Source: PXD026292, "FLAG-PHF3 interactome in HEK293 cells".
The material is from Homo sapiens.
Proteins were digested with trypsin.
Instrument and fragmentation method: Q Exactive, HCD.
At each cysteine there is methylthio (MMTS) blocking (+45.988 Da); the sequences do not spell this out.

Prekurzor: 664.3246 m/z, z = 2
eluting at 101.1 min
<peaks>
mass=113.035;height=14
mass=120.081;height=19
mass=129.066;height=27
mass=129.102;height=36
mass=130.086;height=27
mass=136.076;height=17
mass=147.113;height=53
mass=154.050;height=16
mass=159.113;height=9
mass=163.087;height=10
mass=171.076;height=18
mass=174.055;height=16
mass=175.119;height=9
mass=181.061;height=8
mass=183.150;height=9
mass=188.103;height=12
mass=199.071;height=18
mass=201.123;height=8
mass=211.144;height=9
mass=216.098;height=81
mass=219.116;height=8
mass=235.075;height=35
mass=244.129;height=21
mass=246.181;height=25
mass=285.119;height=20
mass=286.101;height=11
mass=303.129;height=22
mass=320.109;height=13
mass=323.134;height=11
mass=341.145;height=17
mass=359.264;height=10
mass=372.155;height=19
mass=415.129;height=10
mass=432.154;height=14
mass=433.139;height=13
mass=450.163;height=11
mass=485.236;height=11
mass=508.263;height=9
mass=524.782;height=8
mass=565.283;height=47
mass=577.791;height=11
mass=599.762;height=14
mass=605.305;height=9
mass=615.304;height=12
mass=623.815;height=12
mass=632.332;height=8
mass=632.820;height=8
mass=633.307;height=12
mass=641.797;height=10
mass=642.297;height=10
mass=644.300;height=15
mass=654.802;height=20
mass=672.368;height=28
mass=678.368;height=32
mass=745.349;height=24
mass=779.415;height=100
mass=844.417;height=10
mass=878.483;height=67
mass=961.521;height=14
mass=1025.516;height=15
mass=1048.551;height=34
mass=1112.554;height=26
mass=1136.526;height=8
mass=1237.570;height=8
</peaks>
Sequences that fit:
  TNSM[Oxidation]VTLGCLVK	0.99
PTMs: oxidation on M4 | Explained intensity: 63% | Bonds covered: 10 of 11 | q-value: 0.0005 | Neutral mass: 1326.635 Da | Termini: one end was not made by the enzyme | Order not shown by the fragments: T1-N2
Identified fragments: {"y1-H2O": 129.102, "y1-NH3": 130.086, "y1": 147.113, "a2": 188.103, "b2-NH3": 199.071, "int VT": 201.123, "b2": 216.098, "int SM[Oxidation]": 235.075, "y2": 246.181, "b3-H2O": 285.119, "b3-NH3": 286.101, "b3": 303.129, "int LGC": 320.109, "y3": 359.264, "b4-H2O": 432.154, "b4-NH3": 433.139, "b4": 450.163, "b5-CH4SO": 485.236, "y4": 508.263, "y5": 565.283, "y6": 678.368, "b7-H2O": 745.349, "y7": 779.415, "y8": 878.483, "y9-CH4SO": 961.521, "y9": 1025.516, "y10-CH4SO": 1048.551, "y10": 1112.554}